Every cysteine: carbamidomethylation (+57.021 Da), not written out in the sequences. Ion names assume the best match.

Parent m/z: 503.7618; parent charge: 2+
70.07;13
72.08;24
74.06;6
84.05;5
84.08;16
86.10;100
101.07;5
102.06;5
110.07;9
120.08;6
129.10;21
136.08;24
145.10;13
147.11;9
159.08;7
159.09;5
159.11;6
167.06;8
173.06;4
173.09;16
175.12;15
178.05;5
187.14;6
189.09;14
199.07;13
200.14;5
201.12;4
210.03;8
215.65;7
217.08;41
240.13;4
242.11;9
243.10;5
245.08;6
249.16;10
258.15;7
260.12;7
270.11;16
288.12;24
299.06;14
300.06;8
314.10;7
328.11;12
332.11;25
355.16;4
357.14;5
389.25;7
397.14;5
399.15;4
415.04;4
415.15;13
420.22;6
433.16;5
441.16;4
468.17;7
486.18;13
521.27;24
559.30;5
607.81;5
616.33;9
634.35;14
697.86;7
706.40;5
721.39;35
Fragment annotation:
ion	m/z
y1 +R	175.12
y4 +TGS	420.22
y5 +T	521.27
y6 +L	634.35
y7 +S	721.39
b2 +N[Deamidated]G	173.06
b4-H2O	355.16
a3	258.15
int(TTG-H2O)	242.11
int(TTG)	260.12
Imm-T	74.06
Imm-L/I	86.10
Likeliest peptide: N[Deamidated]GISLTTGSR (firm, 98%)
Formula: C40H71N13O17; Theoretical neutral mass: 1005.5091 Da; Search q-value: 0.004; Species: Drosophila melanogaster; Order taken from the database: N1-G2, T7-S9

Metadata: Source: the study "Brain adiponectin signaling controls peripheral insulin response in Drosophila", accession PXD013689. The sample under study is from Drosophila melanogaster. Sample conditions: material: whole larvae lysate; extract: anti-Myc immunoprecipitation. Proteins were cut into peptides with trypsin. Spectra were acquired on Q Exactive.